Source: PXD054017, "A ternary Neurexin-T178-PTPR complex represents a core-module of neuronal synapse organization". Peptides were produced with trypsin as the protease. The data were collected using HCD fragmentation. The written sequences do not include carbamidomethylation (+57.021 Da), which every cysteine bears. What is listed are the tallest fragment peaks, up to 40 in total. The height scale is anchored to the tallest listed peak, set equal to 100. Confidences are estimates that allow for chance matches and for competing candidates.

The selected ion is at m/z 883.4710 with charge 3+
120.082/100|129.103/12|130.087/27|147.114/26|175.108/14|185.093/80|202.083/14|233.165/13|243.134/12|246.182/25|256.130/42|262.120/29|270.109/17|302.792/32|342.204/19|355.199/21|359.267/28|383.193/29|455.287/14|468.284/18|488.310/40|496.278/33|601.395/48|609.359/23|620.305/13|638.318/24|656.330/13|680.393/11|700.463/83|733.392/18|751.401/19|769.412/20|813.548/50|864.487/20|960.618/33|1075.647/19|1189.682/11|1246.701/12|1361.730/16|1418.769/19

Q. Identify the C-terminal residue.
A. Lysine (K)

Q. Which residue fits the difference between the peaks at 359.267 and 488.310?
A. Here the gap is 129.043, a match for glutamate (E) with its residue mass of 129.043.

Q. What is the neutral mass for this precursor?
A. With 1.00728 as the proton mass, (m/z − 1.00728) × 3 = 2647.391 Da.

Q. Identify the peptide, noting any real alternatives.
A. TTAPDGLLLFNSGN(+0.98)GNDFIVIELVK - highly likely

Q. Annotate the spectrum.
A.
immonium F	120.082
y6	700.463
b2-H2O	185.093
y7	813.548
y5	601.395
b3-H2O	256.130
y4	488.310
internal PDGLL	496.278
y8	960.618
internal FN	262.120
internal PDGL	383.193
y3	359.267
y1-NH3	130.087
y1	147.114
y2	246.182
b7-H2O	638.318
internal PDGLLL	609.359
b8	769.412
b9-H2O	864.487
internal VIE	342.204
y13	1418.769
b8-H2O	751.401
y9	1075.647
internal PDG	270.109
y12	1361.730
a2	175.108
internal IVIE	455.287
internal NS	202.083
b7	656.330
y11	1246.701
internal IE	243.134
y1-H2O	129.103
y10	1189.682

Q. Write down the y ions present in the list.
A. y1, y2, y3, y4, y5, y6, y7, y8, y9, y10, y11, y12 and y13.

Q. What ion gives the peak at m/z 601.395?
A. The identity of the m/z 601.395 peak is y5: the last 5 residues (IELVK), charge 1+.